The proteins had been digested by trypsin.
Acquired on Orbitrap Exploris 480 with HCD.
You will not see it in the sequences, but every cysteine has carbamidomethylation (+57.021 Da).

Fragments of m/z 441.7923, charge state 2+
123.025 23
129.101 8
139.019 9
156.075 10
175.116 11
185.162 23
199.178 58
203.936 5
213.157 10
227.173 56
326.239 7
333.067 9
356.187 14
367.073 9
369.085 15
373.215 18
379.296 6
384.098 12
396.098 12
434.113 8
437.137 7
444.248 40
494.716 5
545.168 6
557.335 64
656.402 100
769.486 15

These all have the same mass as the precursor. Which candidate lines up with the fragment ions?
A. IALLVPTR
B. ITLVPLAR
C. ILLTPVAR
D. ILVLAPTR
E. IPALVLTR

Selected: D, ILVLAPTR. b and y ions that find a matching peak: 3 for A, 2 for B, 4 for C, 8 for D and 2 for E.

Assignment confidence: 99%
Fragment matches: 175.116 [y1]; 185.162 [int(LV-CO)]; 199.178 [a2]; 213.157 [int(LV)]; 227.173 [b2]; 326.239 [b3]; 356.187 [y3-NH3]; 373.215 [y3]; 444.248 [y4]; 557.335 [y5]; 656.402 [y6]; 769.486 [y7]